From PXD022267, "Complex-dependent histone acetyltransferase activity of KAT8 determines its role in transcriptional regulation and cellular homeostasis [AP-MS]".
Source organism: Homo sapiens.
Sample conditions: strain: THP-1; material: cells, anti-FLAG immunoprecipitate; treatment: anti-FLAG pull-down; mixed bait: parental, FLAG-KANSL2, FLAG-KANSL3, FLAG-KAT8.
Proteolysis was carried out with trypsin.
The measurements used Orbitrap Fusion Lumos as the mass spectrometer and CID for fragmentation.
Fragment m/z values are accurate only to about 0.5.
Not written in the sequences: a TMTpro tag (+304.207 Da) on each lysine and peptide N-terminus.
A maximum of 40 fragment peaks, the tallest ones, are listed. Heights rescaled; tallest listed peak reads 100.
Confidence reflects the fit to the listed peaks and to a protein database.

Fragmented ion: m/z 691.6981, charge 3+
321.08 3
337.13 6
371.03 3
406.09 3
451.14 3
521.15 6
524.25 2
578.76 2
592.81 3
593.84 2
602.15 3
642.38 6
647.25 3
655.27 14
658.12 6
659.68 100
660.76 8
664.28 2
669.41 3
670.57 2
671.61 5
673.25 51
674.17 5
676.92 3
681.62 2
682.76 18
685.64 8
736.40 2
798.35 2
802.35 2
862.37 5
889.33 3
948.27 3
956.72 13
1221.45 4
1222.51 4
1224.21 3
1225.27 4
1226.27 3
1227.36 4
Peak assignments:
y7: 802.35
y8: 889.33
b3: 673.25
b7(2+): 592.81
b10(2+): 736.40
b3-H2O: 655.27
prec-H2O(3+): 685.64
b3+i: 674.17
Candidate sequences:
  RPDSTWHSAEVIQSR: 0.90
Elemental formula: C83[13C]7H142N26[15N]2O28 | Mass error: +0.0 ppm | Bond coverage: 4 of 14 | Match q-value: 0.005 | Protein's organism: Homo sapiens | Order not fixed by the main ion series: R1-D3, S4-H7, A9-E10, V11-R15